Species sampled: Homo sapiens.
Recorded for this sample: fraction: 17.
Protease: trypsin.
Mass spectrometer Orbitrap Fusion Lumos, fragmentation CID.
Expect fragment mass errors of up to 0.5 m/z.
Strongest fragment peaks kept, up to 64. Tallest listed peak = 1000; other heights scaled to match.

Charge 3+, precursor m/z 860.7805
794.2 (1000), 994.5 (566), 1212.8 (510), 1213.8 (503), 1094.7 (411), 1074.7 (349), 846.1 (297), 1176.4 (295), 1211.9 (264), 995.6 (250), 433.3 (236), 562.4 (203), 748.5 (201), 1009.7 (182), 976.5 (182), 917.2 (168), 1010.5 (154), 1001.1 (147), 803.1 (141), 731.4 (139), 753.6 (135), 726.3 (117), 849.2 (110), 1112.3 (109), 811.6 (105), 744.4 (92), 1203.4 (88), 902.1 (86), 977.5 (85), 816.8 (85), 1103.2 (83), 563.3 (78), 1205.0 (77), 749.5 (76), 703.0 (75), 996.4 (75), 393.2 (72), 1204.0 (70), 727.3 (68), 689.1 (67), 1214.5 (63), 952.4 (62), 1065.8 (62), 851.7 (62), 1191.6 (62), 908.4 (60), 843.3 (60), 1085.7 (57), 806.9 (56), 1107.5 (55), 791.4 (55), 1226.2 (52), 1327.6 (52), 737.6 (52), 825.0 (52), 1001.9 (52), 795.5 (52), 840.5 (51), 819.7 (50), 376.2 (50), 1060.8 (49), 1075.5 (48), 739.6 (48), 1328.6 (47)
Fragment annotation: none
Candidate sequences: no peptide assigned